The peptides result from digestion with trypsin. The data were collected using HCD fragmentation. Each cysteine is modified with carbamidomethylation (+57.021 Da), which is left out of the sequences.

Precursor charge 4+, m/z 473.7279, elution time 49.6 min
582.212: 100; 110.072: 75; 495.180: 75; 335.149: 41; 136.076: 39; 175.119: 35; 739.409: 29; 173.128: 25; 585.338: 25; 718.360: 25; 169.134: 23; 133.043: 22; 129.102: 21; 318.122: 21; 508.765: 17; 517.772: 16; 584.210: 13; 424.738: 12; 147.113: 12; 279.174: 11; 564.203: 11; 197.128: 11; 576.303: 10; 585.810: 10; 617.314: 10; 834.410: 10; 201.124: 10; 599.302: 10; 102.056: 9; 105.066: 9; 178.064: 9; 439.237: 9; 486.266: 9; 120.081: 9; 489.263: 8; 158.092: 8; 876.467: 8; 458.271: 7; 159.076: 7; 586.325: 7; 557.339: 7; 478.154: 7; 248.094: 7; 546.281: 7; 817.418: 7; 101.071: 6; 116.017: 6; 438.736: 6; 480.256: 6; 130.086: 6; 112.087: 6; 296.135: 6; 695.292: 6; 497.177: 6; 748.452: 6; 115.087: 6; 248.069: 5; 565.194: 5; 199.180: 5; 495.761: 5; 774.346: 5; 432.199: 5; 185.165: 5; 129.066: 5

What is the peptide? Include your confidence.
VSRELPGHTGYLSCCR (99%)

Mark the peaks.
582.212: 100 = y4+; 110.072: 75 = imm H; 495.180: 75 = y3+; 335.149: 41 = y2+; 136.076: 39 = imm Y; 175.119: 35 = y1+; 739.409: 29 = b7+; 173.128: 25 = int LS-CO; 585.338: 25 = b5+; 718.360: 25 = ?; 169.134: 23 = ?; 133.043: 22 = imm C(cam); 129.102: 21 = ?; 318.122: 21 = y2-NH3+; 508.765: 17 = b10-H2O++; 517.772: 16 = b10++; 584.210: 13 = ?; 424.738: 12 = ?; 147.113: 12 = ?; 279.174: 11 = ?; 564.203: 11 = y4-H2O+; 197.128: 11 = ?; 576.303: 10 = ?; 585.810: 10 = ?; 617.314: 10 = ?; 834.410: 10 = ?; 201.124: 10 = int LS; 599.302: 10 = b11++; 102.056: 9 = imm E; 105.066: 9 = ?; 178.064: 9 = ?; 439.237: 9 = ?; 486.266: 9 = int SREL; 120.081: 9 = ?; 489.263: 8 = b9++; 158.092: 8 = y1-NH3+; 876.467: 8 = b8+; 458.271: 7 = ?; 159.076: 7 = int TG; 586.325: 7 = ?; 557.339: 7 = a5+; 478.154: 7 = y3-NH3+; 248.094: 7 = y3++; 546.281: 7 = ?; 817.418: 7 = ?; 101.071: 6 = ?; 116.017: 6 = ?; 438.736: 6 = b8++; 480.256: 6 = b9-H2O++; 130.086: 6 = ?; 112.087: 6 = imm R-NH3; 296.135: 6 = int GHT; 695.292: 6 = y5+; 497.177: 6 = ?; 748.452: 6 = ?; 115.087: 6 = ?; 248.069: 5 = int SC; 565.194: 5 = ?; 199.180: 5 = ?; 495.761: 5 = ?; 774.346: 5 = ?; 432.199: 5 = ?; 185.165: 5 = ?; 129.066: 5 = ?

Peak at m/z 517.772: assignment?
The ion observed at m/z 517.772 is b10++. It represents the first 10 residues (VSRELPGHTG), charge 2+.

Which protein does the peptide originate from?
Guanine nucleotide-binding protein G(I)/G(S)/G(T) subunit beta-2 (GNB2, P62879, Homo sapiens), residues 135 to 150 (other genes whose proteins hold it: 3).